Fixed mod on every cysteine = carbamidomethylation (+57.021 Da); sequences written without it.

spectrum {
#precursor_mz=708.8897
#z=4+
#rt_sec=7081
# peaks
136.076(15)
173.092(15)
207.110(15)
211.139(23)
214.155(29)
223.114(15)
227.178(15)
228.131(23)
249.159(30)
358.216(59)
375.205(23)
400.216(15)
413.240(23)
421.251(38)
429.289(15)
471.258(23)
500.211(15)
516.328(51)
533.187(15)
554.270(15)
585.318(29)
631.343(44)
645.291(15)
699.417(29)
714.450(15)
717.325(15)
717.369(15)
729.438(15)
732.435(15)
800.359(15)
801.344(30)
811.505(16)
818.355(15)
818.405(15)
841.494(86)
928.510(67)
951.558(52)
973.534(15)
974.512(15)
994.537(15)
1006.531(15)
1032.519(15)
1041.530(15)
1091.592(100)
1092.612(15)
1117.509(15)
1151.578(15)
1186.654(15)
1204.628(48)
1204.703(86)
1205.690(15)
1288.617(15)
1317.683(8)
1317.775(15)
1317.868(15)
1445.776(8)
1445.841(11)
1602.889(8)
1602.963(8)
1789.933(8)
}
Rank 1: ATIANMDTIPLFVQLLYSPLDNVKR - 90%
PTMs: none
Error: +1.5 ppm
Matched intensity: 46%
Cleavages seen: 11 of 24
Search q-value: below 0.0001
Observed mass: 2831.530 Da
Order not fixed by the main ion series: A1-T2, I3-N5, M6-D7, T8-I9, P10-V13, P19-L20, N22-R25
Identified fragments: 136.076 -> Y immonium | 173.092 -> b2 | 358.216 -> int(PLF) | 375.205 -> int(FVQ) | 421.251 -> y7^2 | 471.258 -> b5 | 516.328 -> y4 | 631.343 -> y5 | 717.325 -> b7 | 800.359 -> b8-18 | 801.344 -> b8-17 | 841.494 -> y7 | 928.510 -> y8 | 951.558 -> y16^2 | 1091.592 -> y9 | 1186.654 -> y10-18 | 1317.775 -> y11 | 1445.841 -> y12

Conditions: The sample comes from Cyprinus carpio. The sample was digested using trypsin. Which instrument? TripleTOF 5600.